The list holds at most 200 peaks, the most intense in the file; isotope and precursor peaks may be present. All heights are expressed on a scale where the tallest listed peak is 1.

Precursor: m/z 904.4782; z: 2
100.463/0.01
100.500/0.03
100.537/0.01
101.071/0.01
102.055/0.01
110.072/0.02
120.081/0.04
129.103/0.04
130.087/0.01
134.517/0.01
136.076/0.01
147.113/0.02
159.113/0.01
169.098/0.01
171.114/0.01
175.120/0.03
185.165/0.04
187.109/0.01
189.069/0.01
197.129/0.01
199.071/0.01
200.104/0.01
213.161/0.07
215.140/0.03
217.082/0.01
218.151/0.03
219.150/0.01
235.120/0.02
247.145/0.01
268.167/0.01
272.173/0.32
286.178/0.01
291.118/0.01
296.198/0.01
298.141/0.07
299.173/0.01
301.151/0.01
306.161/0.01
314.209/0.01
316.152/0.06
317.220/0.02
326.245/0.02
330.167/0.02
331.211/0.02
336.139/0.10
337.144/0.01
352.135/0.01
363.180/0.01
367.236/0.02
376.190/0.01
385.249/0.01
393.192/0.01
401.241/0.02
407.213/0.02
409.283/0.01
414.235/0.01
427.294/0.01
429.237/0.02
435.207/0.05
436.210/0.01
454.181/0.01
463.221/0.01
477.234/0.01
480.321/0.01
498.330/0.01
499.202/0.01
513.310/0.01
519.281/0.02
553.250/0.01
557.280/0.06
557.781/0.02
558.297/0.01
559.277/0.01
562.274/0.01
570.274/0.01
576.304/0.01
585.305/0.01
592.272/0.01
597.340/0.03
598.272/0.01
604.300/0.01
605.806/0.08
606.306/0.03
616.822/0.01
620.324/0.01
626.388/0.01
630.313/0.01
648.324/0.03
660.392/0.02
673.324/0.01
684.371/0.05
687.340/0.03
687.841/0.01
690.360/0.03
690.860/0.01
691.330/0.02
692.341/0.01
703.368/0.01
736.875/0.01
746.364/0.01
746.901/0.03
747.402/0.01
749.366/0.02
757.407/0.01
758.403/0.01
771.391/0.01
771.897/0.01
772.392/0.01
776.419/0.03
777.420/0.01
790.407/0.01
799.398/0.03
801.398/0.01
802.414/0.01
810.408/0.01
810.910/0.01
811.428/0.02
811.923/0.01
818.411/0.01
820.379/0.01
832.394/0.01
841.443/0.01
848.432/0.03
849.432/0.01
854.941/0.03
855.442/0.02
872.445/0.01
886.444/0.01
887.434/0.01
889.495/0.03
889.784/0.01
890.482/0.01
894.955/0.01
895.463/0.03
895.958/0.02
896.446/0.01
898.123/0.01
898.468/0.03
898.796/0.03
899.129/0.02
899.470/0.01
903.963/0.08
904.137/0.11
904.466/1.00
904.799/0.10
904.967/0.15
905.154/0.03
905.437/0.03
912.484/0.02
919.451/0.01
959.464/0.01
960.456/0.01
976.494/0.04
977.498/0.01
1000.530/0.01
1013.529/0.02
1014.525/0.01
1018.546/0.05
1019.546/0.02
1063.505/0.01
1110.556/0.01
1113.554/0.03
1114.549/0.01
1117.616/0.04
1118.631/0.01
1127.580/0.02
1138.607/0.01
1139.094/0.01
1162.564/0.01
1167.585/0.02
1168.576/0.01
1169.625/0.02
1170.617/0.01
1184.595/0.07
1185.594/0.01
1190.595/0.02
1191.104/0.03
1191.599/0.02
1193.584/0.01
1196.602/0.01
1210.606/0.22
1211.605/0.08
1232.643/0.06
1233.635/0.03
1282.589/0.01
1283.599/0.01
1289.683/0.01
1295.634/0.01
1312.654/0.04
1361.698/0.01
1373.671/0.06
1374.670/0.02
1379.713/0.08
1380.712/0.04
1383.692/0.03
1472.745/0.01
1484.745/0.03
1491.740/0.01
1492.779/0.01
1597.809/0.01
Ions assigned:
147.113  y1 +K
218.151  y2 +A
317.220  y3 +V
519.281  y5 +SD
648.324  y6 +E
776.419  y7 +K
889.495  y8 +L
1018.546  y9 +E
1117.616  y10 +V
1232.643  y11 +D
616.822  y11++
1379.713  y12 +F
690.360  y12++
746.901  y13++ +I
811.428  y14++ +E
854.941  y15++ +S
187.109  b2 +VS
316.152  b3 +E
429.237  b4 +I
576.304  b5 +F
691.330  b6 +D
790.407  b7 +V
919.451  b8 +E
1491.740  b13
746.364  b13++
129.103  y1-H2O
130.087  y1-NH3
414.235  y4-H2O
630.313  y6-H2O
1000.530  y9-H2O
1361.698  y12-H2O
802.414  y14-H2O++
169.098  b2-H2O
298.141  b3-H2O
558.297  b5-H2O
673.324  b6-H2O
159.113  a2
401.241  a4
895.463  precursor-H2O++
330.167  internal SEI
376.190  internal IFD
477.234  internal SEIF
102.055  E immonium
120.081  F immonium
690.860  y12++ iso1
747.402  y13++ iso1
777.420  y7 iso1
811.923  y14++ iso1
855.442  y15++ iso1
895.958  precursor-H2O++ iso1
1019.546  y9 iso1
1233.635  y11 iso1
1380.712  y12 iso1
Best match: VSEIFDVELKESDVAK
Probability correct: 99%
Molecular formula: C80H130N18O29; Calculated mass: 1806.9251 Da; Intensity explained: 21%; Bond coverage: 14 of 15; Species: Methanococcus maripaludis

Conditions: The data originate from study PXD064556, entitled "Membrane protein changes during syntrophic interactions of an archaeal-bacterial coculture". The study covers Nitratidesulfovibrio vulgaris str. Hildenborough and Methanococcus maripaludis S2. Experimental condition: material: whole cells; medium: CCMA medium, anaerobic, 37 °C; time: stationary phase. The enzyme used for digestion was trypsin. Acquired on Orbitrap Exploris 480 with HCD.